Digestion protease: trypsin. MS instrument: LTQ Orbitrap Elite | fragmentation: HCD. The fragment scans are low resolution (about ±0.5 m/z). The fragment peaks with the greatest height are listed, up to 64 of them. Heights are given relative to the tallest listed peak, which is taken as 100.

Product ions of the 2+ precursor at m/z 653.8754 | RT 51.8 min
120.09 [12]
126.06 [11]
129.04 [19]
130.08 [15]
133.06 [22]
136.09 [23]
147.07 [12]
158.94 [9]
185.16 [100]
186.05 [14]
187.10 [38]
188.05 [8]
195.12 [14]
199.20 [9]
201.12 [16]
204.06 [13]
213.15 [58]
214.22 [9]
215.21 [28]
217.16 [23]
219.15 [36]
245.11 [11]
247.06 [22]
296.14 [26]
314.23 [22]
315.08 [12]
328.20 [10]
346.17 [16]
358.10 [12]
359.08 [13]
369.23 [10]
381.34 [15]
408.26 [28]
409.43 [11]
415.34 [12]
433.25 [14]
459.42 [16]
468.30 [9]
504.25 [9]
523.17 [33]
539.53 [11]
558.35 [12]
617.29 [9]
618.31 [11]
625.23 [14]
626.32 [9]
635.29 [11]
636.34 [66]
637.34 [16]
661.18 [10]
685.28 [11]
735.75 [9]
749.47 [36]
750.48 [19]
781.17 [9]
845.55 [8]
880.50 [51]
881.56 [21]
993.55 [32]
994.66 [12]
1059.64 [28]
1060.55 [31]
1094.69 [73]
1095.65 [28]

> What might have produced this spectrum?
LVTLMILDGFGK, probability 99%

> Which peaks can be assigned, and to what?
imm. F 120.09
y1-18 129.04
y1 147.07
a2 185.16
y2-17 187.10
b2-18 195.12
y2 204.06
b2 213.15
b3-18 296.14
b3 314.23
y4 408.26
y4 iso1 409.43
y5 523.17
b5 558.35
y6-18 618.31
y6 636.34
y6 iso1 637.34
y7 749.47
y7 iso1 750.48
y8 880.50
y9 993.55
y9 iso1 994.66
y10 1094.69
y10 iso1 1095.65

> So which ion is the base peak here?
Peak at m/z 185.16, assigned a2: the first 2 residues (LV), charge 1+, minus CO.

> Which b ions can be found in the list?
b2, b3 and b5.

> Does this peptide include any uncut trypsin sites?
No site was missed.